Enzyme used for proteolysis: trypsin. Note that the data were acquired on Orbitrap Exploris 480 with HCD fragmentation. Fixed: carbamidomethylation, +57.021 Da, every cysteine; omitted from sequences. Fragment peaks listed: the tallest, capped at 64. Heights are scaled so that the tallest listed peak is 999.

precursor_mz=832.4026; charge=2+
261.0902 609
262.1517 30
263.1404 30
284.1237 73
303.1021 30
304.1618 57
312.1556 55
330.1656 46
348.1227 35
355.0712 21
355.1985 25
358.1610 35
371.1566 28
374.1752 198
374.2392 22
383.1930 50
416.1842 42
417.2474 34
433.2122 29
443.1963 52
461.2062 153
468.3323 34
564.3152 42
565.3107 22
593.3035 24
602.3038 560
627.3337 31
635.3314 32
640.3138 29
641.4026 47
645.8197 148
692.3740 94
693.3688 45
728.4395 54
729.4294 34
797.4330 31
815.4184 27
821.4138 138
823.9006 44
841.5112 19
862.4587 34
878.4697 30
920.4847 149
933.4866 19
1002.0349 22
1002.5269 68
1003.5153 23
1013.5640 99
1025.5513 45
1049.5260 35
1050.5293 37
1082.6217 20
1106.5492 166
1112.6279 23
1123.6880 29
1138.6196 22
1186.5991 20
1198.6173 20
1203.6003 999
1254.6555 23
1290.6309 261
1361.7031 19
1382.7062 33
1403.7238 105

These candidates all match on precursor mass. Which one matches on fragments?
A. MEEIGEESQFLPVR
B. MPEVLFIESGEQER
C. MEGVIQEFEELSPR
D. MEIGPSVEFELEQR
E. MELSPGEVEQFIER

Candidate E.

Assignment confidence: 0.99
Assigned peaks: 261.0902 is b2; 284.1237 is internal PGE; 304.1618 is y2; 312.1556 is internal ELS-18; 330.1656 is internal ELS; 355.1985 is internal LSPG; 358.1610 is internal EVE; 371.1566 is internal SPGE; 374.1752 is b3; 383.1930 is internal PGEV; 417.2474 is y3; 433.2122 is a4; 443.1963 is b4-18; 461.2062 is b4; 564.3152 is y4; 593.3035 is y10-18(2+); 602.3038 is y10(2+); 645.8197 is y11(2+); 692.3740 is y5; 821.4138 is y6; 920.4847 is y7; 1049.5260 is y8; 1050.5293 is y8+i; 1106.5492 is y9; 1203.6003 is y10; 1290.6309 is y11; 1403.7238 is y12